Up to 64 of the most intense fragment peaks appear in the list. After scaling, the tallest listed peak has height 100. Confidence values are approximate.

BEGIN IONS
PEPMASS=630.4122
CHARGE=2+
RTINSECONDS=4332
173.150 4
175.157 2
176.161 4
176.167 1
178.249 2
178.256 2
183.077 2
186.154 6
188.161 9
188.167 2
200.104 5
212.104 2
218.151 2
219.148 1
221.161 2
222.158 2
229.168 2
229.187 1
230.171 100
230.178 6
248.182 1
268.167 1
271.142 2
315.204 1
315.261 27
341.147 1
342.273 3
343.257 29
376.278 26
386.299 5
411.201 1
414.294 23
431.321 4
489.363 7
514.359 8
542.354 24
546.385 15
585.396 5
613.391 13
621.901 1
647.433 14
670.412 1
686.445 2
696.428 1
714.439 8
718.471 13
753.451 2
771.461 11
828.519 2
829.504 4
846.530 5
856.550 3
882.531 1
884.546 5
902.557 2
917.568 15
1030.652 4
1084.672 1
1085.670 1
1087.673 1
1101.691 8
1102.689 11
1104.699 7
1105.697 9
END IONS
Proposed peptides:
  (+229.16)-IAQATGIK(+229.16) (almost certain)
PTMs: a TMT 6/10/11-plex tag on the N-terminus and a TMT 6/10/11-plex tag on K8; Molecular formula: C51[13C]8H104N12[15N]2O15; Theoretical neutral mass: 1258.8015 Da; Precursor mass error: +6.6 ppm; Explained intensity: 77%; Bonds covered: 7 of 7; Protein: siroheme decarboxylase (Dhaf_3349, B8G2L7); Measured neutral mass: 1258.810 Da; Residues the ladder does not order: none
Fragment annotation:
376.278  y1 +K(+229.16)
489.363  y2 +I
546.385  y3 +G
647.433  y4 +T
718.471  y5 +A
846.530  y6 +Q
917.568  y7 +A
343.257  b1 +(+229.16)-I
414.294  b2 +A
542.354  b3 +Q
613.391  b4 +A
714.439  b5 +T
771.461  b6 +G
884.546  b7 +I
828.519  y6-H2O
829.504  y6-NH3
696.428  b5-H2O
753.451  b6-H2O
315.261  a1
386.299  a2
514.359  a3
585.396  a4
686.445  a5
856.550  a7
621.901  p-NH3 2+
200.104  int. AQ
271.142  int. AQA
230.171  tag ion

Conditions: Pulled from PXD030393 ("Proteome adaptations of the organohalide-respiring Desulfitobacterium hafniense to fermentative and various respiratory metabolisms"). The sample derives from Desulfitobacterium hafniense DCB-2. Sample details: strain: DCB-2; material: cells; extract: OFF-Gel peptide fraction; fraction: 12. Protease for the digest: trypsin. Fragmentation was carried out by HCD, with Orbitrap Fusion Lumos as the instrument.